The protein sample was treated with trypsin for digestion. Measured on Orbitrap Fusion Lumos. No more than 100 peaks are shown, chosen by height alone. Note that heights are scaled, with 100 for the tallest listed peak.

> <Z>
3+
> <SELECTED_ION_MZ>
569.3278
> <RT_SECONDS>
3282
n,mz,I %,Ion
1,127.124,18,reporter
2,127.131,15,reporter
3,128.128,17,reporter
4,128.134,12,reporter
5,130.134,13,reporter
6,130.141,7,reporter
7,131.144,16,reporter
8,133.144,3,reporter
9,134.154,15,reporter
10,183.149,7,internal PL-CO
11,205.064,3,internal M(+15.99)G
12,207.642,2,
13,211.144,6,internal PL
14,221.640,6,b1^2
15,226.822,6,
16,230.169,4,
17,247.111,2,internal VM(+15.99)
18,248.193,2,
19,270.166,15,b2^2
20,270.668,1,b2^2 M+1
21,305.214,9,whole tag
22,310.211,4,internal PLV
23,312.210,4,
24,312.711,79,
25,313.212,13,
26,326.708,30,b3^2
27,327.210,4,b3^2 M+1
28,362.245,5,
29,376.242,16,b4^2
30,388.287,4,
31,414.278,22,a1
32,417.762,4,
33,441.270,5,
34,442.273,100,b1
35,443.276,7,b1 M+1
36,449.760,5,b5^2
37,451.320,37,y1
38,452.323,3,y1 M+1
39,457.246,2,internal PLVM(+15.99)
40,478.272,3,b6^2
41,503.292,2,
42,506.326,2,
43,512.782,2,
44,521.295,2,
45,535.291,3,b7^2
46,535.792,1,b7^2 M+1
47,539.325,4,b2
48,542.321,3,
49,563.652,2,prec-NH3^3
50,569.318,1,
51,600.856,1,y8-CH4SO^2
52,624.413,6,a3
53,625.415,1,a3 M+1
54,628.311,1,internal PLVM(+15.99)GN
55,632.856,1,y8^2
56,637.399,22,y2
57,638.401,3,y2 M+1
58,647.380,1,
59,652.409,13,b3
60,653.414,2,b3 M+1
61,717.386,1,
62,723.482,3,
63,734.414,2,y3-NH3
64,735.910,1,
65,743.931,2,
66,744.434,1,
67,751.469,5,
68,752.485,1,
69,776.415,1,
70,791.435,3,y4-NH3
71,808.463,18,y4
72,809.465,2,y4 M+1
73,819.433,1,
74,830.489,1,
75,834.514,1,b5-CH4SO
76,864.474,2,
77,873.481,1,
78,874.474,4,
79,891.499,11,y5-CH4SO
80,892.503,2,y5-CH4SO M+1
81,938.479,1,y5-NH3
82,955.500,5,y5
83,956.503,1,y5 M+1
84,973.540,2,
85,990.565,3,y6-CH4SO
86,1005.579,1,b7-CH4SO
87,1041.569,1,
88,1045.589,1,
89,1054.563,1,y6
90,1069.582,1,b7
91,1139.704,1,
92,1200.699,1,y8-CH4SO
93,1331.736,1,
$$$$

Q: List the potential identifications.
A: (+304.21)-HPLVM(+15.99)GNWK(+304.21)
Posterior probability: 99%